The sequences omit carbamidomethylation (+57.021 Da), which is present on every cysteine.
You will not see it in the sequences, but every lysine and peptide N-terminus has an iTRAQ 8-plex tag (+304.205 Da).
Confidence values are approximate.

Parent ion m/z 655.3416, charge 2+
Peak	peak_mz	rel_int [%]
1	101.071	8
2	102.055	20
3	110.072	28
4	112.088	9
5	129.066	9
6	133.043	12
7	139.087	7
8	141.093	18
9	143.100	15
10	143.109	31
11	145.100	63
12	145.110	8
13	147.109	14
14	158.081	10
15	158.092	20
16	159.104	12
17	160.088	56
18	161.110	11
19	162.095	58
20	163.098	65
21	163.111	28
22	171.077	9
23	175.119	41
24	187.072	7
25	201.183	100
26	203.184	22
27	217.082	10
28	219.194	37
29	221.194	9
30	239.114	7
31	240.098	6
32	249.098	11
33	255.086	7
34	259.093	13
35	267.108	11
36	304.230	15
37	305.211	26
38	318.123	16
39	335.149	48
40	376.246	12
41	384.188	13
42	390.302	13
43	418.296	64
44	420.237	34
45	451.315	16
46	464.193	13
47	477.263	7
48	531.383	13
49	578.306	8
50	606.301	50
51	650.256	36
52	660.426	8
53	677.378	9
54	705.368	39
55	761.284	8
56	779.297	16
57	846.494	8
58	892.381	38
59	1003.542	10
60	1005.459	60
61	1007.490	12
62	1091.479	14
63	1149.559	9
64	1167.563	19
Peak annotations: 175.12 [y1], 335.15 [y2], 464.19 [y3], 650.26 [y5], 779.30 [y6], 892.38 [y7], 418.30 [b1], 531.38 [b2], 660.43 [b3], 846.49 [b5], 158.09 [y1-NH3], 318.12 [y2-NH3], 761.28 [y6-H2O], 390.30 [a1], 102.06 [immonium E], 112.09 [immonium R-NH3], 133.04 [immonium C(cam)], 305.21 [cleaved tag]
Best hit: LLEGEECR
Confidence: 99%
Modified residues: only the fixed ones
Calculated monoisotopic mass: 1308.6651 Da
Share of listed intensity explained: 29%
Cleavages seen: 6 of 7
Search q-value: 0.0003

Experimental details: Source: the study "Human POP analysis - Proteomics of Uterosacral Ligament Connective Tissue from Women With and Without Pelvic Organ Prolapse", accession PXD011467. Sample from Homo sapiens. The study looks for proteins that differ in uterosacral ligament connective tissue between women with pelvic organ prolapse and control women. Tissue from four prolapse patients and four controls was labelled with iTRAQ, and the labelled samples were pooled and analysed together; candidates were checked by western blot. The protease here was trypsin. Measured on Q Exactive.